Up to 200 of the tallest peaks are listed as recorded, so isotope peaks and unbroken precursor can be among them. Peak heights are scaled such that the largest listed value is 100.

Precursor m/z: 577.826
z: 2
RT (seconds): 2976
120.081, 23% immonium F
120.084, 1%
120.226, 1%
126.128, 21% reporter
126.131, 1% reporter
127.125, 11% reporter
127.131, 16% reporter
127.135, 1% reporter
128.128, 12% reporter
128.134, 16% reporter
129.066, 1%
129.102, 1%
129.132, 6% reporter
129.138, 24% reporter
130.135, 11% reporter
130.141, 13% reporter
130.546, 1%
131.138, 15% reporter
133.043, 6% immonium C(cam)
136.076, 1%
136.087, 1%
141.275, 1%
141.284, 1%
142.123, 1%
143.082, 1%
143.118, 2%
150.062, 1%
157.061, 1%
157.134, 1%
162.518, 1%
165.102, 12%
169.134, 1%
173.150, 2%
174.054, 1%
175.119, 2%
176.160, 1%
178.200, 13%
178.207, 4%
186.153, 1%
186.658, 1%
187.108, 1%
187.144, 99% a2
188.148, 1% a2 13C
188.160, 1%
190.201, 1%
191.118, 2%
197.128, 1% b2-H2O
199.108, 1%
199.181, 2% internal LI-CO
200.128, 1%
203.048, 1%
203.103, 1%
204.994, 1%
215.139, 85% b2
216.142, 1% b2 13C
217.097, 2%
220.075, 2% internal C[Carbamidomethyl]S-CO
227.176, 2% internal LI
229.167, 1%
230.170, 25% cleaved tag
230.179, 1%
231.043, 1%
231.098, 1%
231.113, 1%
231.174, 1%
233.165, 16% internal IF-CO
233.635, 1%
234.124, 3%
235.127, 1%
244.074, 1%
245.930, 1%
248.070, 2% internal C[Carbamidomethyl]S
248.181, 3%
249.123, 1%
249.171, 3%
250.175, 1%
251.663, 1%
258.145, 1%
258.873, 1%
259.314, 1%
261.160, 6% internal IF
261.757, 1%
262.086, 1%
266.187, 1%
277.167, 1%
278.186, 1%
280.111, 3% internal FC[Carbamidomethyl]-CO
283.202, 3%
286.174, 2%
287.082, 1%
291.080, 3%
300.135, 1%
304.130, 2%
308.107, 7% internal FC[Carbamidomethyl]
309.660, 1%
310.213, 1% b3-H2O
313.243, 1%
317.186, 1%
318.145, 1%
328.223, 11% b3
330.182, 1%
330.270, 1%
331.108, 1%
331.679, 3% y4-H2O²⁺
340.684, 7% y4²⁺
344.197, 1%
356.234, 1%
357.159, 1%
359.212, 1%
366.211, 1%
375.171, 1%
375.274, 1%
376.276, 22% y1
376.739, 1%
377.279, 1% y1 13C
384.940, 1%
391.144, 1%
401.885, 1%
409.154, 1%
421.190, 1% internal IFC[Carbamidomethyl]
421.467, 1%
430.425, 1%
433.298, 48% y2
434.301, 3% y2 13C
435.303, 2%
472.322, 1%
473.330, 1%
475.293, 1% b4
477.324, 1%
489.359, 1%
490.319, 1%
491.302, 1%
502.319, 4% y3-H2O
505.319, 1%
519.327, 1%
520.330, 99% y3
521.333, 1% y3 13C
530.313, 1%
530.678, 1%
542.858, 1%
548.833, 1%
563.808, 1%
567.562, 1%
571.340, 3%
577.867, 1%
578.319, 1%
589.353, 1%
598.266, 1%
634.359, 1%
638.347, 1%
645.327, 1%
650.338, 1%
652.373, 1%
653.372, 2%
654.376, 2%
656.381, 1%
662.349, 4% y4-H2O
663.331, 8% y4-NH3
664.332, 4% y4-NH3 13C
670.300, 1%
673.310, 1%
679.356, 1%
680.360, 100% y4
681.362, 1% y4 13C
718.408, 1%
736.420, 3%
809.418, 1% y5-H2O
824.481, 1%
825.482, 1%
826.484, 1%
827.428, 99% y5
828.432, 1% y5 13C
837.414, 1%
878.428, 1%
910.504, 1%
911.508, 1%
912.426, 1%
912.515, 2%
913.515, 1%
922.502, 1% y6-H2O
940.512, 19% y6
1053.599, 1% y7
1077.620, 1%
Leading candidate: TLIFC[Carbamidomethyl]SGK[TMT6plex]
P(correct): 0.99
Modifications: carbamidomethylation on C5 and a TMT 6/10/11-plex tag on K8
Molecular formula: C49[13C]4H88N11[15N]O14S
Monoisotopic mass: 1153.6368 Da
Explained intensity: 85%
Bonds covered: 7 of 7
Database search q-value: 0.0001
Source protein: 2-oxoadipate dehydrogenase complex component E1 (Dhtkd1, A2ATU0)
Organism: Mus musculus
Stretches of unproven order: none

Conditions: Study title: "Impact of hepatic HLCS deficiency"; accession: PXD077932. Material from Mus musculus was analysed. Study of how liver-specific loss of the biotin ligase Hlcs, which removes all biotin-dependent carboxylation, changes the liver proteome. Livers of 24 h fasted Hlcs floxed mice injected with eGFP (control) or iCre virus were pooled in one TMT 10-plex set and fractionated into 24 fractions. The sample was digested using trypsin. Instrument and fragmentation method: Orbitrap Fusion Lumos, HCD.